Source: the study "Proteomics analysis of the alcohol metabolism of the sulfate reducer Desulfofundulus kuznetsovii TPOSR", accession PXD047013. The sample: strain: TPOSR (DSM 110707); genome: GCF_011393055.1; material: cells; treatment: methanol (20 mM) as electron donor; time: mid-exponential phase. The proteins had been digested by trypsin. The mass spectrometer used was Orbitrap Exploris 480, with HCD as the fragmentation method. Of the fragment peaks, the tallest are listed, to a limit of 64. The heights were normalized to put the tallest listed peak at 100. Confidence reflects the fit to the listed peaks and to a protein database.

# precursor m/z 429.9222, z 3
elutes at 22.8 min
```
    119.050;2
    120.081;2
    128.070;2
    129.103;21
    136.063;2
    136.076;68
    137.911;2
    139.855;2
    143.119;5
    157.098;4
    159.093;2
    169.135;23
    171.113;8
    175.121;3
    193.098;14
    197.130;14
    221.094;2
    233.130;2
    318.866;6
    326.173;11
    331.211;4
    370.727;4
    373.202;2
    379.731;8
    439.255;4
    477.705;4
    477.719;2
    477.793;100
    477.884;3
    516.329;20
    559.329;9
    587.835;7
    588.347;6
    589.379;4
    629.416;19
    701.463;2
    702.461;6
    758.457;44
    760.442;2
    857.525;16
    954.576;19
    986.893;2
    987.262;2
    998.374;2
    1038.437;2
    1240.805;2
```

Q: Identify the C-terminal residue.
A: R, arginine.

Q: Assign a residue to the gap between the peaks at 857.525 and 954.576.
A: Gap of 97.051 observed, consistent with residue mass 97.053 for proline (P).

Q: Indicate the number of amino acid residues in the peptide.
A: 12 residues.

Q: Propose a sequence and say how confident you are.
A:
- LGYPVELGKGVR (0.99)

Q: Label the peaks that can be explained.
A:
129.103  internal GV-CO
136.076  Y immonium
143.119  a2
157.098  internal GV
169.135  internal PV-CO
171.113  b2
175.121  y1
193.098  internal GY-CO
197.130  internal PV
221.094  internal GY
318.866  y9³⁺
326.173  internal PVE
331.211  y3
370.727  y7-H2O²⁺
379.731  y7²⁺
439.255  internal PVEL
477.793  y9²⁺
516.329  y5
559.329  y10²⁺
587.835  y11²⁺
629.416  y6
758.457  y7
857.525  y8
954.576  y9